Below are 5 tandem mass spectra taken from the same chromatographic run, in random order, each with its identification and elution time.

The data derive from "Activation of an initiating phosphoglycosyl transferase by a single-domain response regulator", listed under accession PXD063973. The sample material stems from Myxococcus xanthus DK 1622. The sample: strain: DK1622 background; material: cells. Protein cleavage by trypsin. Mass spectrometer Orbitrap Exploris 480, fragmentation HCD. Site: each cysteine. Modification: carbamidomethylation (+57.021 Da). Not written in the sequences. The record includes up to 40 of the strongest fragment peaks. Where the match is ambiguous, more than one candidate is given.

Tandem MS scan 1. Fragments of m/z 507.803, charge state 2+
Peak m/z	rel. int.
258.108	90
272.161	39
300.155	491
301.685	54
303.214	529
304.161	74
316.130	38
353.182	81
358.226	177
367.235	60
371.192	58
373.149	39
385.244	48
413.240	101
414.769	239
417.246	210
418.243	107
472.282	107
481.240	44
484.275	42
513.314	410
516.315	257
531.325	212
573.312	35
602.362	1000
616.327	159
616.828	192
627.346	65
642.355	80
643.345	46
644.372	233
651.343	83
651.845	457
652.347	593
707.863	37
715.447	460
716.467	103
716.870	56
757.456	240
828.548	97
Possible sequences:
  ADLIALDKR, high
Fragment annotation:
m/z 272.161: a3
m/z 300.155: b3
m/z 301.685: y5^2
m/z 303.214: y2
m/z 358.226: y6^2
m/z 385.244: a4
m/z 413.240: b4
m/z 414.769: y7^2
m/z 418.243: y3
m/z 472.282: y8^2
m/z 484.275: b5
m/z 513.314: y4-H2O
m/z 531.325: y4
m/z 602.362: y5
m/z 715.447: y6
Recorded at 19.0 min

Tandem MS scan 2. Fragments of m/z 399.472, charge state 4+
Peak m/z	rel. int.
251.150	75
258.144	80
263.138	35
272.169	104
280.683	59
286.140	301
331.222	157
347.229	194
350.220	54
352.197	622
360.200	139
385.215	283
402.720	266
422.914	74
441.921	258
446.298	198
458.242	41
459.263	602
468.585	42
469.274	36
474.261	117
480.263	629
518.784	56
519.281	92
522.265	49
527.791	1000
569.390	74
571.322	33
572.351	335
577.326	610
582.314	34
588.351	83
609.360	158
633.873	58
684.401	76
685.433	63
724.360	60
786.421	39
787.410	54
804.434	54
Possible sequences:
  GVDGLVHISALSDRR, high
Fragment annotation:
m/z 251.150: internal HI
m/z 286.140: internal DGL
m/z 331.222: y2
m/z 350.220: internal LVH
m/z 352.197: y9^3
m/z 385.215: y10^3
m/z 402.720: y7^2
m/z 422.914: y11^3
m/z 441.921: y12^3
m/z 459.263: y8^2
m/z 474.261: b14^3
m/z 480.263: y13^3
m/z 518.784: y9-H2O^2
m/z 519.281: y9-NH3^2
m/z 527.791: y9^2
m/z 577.326: y10^2
m/z 633.873: y11^2
m/z 786.421: y7-H2O
m/z 787.410: y7-NH3
m/z 804.434: y7
Recorded at 22.4 min

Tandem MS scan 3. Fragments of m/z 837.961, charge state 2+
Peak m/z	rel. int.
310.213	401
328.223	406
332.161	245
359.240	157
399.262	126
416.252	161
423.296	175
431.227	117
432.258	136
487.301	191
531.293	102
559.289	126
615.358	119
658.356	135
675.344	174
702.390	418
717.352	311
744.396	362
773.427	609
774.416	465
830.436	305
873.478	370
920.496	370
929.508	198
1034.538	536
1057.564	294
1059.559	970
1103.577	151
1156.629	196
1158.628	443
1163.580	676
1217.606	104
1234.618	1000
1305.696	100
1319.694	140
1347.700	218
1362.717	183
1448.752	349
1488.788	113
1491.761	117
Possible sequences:
  LITIAENFASQGAALR, high
Fragment annotation:
m/z 310.213: b3-H2O
m/z 328.223: b3
m/z 359.240: y3
m/z 399.262: internal ITIA
m/z 423.296: b4-H2O
m/z 487.301: y5
m/z 615.358: y6
m/z 702.390: y7
m/z 773.427: y8
m/z 920.496: y9
m/z 1034.538: y10
m/z 1163.580: y11
m/z 1234.618: y12
m/z 1347.700: y13
m/z 1448.752: y14
Recorded at 30.5 min

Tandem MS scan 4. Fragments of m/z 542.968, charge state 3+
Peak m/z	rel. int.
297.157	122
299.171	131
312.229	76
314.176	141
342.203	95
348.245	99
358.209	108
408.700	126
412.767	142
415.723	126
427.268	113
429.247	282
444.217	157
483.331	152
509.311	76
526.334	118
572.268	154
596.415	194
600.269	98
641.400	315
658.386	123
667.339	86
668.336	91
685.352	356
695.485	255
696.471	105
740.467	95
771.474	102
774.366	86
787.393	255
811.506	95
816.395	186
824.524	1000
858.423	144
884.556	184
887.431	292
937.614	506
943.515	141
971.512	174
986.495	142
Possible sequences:
  LQQSDIMAVVLANKP, high
Fragment annotation:
m/z 299.171: internal LAN
m/z 312.229: internal VVL
m/z 358.209: y3
m/z 427.268: internal LANK
m/z 429.247: y4
m/z 572.268: b5
m/z 641.400: y6
m/z 667.339: b6-H2O
m/z 685.352: b6
m/z 740.467: y7
m/z 811.506: y8
m/z 816.395: b7
m/z 887.431: b8
m/z 986.495: b9
Recorded at 33.9 min

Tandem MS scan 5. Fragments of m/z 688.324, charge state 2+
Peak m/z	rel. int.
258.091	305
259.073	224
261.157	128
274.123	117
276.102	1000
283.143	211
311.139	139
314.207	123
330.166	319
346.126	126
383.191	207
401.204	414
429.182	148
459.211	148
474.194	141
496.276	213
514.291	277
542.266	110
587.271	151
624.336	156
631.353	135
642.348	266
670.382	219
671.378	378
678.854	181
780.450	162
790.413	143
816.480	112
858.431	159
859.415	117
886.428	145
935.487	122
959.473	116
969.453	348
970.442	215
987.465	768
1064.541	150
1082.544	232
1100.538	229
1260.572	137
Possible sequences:
  TLDALQTDELCP, high
Fragment annotation:
m/z 258.091: y2-H2O
m/z 274.123: internal LC
m/z 276.102: y2
m/z 330.166: b3
m/z 346.126: internal TDE
m/z 383.191: b4-H2O
m/z 401.204: b4
m/z 459.211: internal TDEL
m/z 496.276: b5-H2O
m/z 514.291: b5
m/z 624.336: b6-H2O
m/z 642.348: b6
m/z 858.431: b8
m/z 959.473: a9
m/z 969.453: b9-H2O
m/z 970.442: b9-NH3
m/z 987.465: b9
m/z 1082.544: b10-H2O
m/z 1100.538: b10
m/z 1260.572: b11
Recorded at 28.4 min